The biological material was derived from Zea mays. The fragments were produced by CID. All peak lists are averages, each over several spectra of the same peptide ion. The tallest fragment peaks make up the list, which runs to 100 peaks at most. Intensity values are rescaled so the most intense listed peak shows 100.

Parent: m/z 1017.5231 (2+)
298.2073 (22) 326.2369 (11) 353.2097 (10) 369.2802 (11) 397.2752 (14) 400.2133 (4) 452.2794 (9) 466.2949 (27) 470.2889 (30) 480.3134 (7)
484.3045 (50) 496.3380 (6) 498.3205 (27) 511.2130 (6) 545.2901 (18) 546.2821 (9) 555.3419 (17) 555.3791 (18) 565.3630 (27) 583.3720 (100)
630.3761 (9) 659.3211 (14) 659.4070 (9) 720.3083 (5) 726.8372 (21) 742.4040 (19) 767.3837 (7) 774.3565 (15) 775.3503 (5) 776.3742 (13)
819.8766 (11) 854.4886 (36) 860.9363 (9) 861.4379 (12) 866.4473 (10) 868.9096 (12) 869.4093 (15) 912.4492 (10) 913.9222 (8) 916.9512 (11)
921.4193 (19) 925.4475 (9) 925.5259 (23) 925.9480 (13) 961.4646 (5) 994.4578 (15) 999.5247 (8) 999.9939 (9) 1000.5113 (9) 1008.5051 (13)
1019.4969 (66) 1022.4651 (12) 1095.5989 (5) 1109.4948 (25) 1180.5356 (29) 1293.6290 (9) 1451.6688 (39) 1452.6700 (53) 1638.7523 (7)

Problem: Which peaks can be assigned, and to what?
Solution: 298.2073 b3; 369.2802 a4; 397.2752 b4; 480.3134 b5-H2O; 498.3205 b5; 545.2901 y5; 555.3419 b6; 659.3211 y6; 774.3565 y7; 775.3503 y7 isotope; 854.4886 b9; 868.9096 y17++; 869.4093 y17++ isotope; 916.9512 y18-NH3++; 921.4193 y8; 925.4475 y18++; 925.5259 b10; 925.9480 y18++ isotope; 1008.5051 precursor-H2O++; 1022.4651 y9; 1095.5989 b12-H2O; 1109.4948 y10; 1180.5356 y11; 1293.6290 y12

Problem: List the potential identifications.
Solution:
1) LALVTGGEIASTFDNPDSVK (confident, 99%)

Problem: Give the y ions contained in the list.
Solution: y5, y6, y7, y8, y9, y10, y11, y12, y17 and y18.

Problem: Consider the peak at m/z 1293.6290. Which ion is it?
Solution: The ion y12 gives the peak at m/z 1293.6290; it corresponds to the last 12 residues (IASTFDNPDSVK), charge 1+.

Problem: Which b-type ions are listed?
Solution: b3, b4, b5, b6, b9 and b10.